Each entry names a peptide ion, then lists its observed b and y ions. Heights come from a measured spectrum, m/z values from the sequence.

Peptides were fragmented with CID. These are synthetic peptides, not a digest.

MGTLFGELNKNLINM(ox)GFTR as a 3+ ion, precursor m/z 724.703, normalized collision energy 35
• 276.167: 0.09 y2
• 314.150: 0.01 y5++
• 371.171: 0.10 y6++
• 403.201: 0.02 b4
• 423.235: 0.06 y3
• 427.713: 0.14 y7++
• 480.257: 0.25 y4
• 484.255: 0.06 y8++
• 541.277: 0.06 y9++
• 546.281: 0.04 b10++
• 550.269: 0.03 b5
• 603.303: 0.19 b11++
• 605.324: 0.01 y10++
• 607.291: 0.03 b6
• 627.292: 0.16 y5
• 659.845: 0.91 b12++
• 662.346: 0.04 y11++
• 716.387: 0.06 b13++
• 736.333: 0.03 b7
• 741.335: 1.00 y6
• 773.408: 0.08 b14++
• 783.409: 0.02 y13++
• 846.926: 0.07 b15++
• 849.417: 0.04 b8
• 854.419: 0.84 y7
• 875.437: 0.04 b16++
• 885.454: 0.03 y15++
• 941.996: 0.05 y16++
• 948.971: 0.06 b17++
• 963.460: 0.03 b9
• 967.503: 0.11 y8
• 992.520: 0.01 y17++
• 999.495: 0.07 b18++
• 1081.546: 0.04 y9
• 1091.555: 0.05 b10
• 1205.598: 0.05 b11
• 1318.682: 0.05 b12
• 1431.766: 0.02 b13

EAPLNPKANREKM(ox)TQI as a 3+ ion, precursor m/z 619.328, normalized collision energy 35
• 666.359: 0.66 y11++
• 723.380: 0.20 y12++
• 779.922: 0.11 y13++
• 828.448: 1.00 y14++
• 862.941: 0.11 b15++

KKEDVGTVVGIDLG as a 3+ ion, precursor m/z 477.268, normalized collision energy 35
• 189.123: 0.03 y2
• 304.150: 0.04 y3
• 429.240: 0.07 b8++
• 507.285: 0.07 b10++
• 563.827: 0.28 b11++
• 573.324: 0.01 y6
• 621.340: 1.00 b12++
• 677.882: 0.46 b13++

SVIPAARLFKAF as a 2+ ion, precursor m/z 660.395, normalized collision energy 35
• 237.123: 0.02 y2
• 300.192: 0.05 b3
• 365.218: 0.03 y3
• 510.803: 1.00 y9++
• 512.287: 0.03 y4
• 542.337: 0.01 b10++
• 567.345: 0.33 y10++
• 577.856: 0.40 b11++
• 616.879: 0.01 y11++
• 625.371: 0.01 y5
• 695.420: 0.01 b7
• 781.472: 0.02 y6
• 808.504: 0.02 b8
• 852.509: 0.02 y7
• 923.546: 0.02 y8
• 955.572: 0.08 b9
• 1020.599: 0.49 y9
• 1083.667: 0.03 b10
• 1133.683: 0.02 y10

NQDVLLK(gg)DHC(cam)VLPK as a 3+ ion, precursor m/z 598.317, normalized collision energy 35
• 243.109: 0.08 b2
• 244.166: 0.06 y2
• 357.250: 0.02 y3
• 358.136: 0.04 b3
• 377.207: 0.03 y6++
• 434.721: 0.02 y7++
• 456.318: 0.01 y4
• 457.204: 0.03 b4
• 463.259: 0.03 b7++
• 520.772: 0.01 b8++
• 555.790: 0.11 y8++
• 570.288: 0.08 b5
• 589.302: 0.07 b9++
• 612.332: 0.09 y9++
• 616.349: 0.02 y5
• 668.874: 0.14 y10++
• 669.317: 0.13 b10++
• 683.372: 0.02 b6
• 718.851: 0.20 b11++
• 753.408: 0.02 y6
• 775.922: 1.00 y12++
• 823.920: 0.02 b13++
• 839.951: 0.06 y13++
• 868.435: 0.02 y7

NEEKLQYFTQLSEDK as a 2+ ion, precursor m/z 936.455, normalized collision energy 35
• 373.135: 0.23 b3
• 391.182: 0.03 y3
• 478.214: 0.26 y4
• 484.240: 0.05 y8++
• 501.230: 0.07 b4
• 577.280: 0.02 b9++
• 591.298: 0.22 y5
• 614.314: 0.31 b5
• 629.801: 0.02 y10++
• 641.309: 0.01 b10++
• 697.851: 0.03 b11++
• 719.357: 0.17 y6
• 741.367: 0.05 b12++
• 742.373: 0.33 b6
• 750.391: 0.42 y12++
• 805.888: 0.23 b13++
• 814.912: 0.78 y13++
• 820.405: 0.49 y7
• 863.402: 0.07 b14++
• 879.433: 0.09 y14++
• 905.436: 0.42 b7
• 967.473: 0.59 y8
• 1052.505: 0.22 b8
• 1130.536: 1.00 y9
• 1153.552: 0.10 b9
• 1258.595: 0.77 y10
• 1281.611: 0.12 b10
• 1371.679: 0.71 y11
• 1394.695: 0.20 b11
• 1481.727: 0.08 b12
• 1499.774: 0.12 y12
• 1610.770: 0.09 b13
• 1628.817: 0.04 y13
• 1725.797: 0.11 b14

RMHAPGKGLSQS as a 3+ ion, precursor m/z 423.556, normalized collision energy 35
• 213.108: 0.11 b3++
• 234.108: 0.03 y2
• 248.626: 0.35 b4++
• 288.149: 0.03 b2
• 297.152: 0.02 b5++
• 321.140: 0.02 y3
• 325.663: 0.03 b6++
• 387.211: 1.00 y8++
• 389.711: 0.04 b7++
• 418.221: 0.85 b8++
• 425.208: 0.02 b3
• 474.763: 0.09 b9++
• 496.245: 0.59 b4
• 518.279: 0.10 b10++
• 556.779: 0.04 y11++
• 582.309: 0.30 b11++
• 676.362: 0.03 y7
• 773.415: 0.21 y8